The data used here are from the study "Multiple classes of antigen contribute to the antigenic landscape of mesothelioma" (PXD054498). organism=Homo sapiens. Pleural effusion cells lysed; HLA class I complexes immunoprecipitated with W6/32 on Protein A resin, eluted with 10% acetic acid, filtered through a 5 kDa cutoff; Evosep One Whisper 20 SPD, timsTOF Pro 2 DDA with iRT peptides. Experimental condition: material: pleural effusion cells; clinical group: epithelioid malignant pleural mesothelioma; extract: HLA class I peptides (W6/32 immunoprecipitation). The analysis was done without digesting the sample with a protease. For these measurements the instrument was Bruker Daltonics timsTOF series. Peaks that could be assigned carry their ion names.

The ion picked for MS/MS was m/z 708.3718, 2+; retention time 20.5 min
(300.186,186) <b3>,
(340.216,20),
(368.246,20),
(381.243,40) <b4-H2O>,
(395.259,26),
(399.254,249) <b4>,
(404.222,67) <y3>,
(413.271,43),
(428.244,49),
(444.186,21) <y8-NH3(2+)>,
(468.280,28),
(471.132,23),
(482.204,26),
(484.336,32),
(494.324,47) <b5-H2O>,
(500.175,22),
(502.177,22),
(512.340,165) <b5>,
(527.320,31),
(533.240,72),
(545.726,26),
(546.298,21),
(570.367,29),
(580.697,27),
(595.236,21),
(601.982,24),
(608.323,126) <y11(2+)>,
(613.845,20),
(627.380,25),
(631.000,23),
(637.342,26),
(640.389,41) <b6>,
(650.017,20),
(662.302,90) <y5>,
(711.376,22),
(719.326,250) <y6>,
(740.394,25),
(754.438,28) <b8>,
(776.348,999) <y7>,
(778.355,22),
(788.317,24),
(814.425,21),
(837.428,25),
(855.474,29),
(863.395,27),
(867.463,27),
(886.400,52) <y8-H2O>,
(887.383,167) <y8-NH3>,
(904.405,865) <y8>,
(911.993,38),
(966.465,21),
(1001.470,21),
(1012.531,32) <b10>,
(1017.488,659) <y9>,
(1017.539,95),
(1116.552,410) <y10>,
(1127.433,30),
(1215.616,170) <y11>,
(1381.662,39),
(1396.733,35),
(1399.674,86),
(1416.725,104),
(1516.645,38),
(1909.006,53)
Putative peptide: SIVVLQGGEETQR
Assignment confidence: 0.99
Chemical formula: C59H102N18O22
Calculated mass: 1414.7416 Da
Precursor error: -8.9 ppm
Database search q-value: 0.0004
Protein match: Xaa-Pro dipeptidase (PEPD, P12955)
Position in protein: 44-56
Stretches of unproven order: S1-I2, T11-R13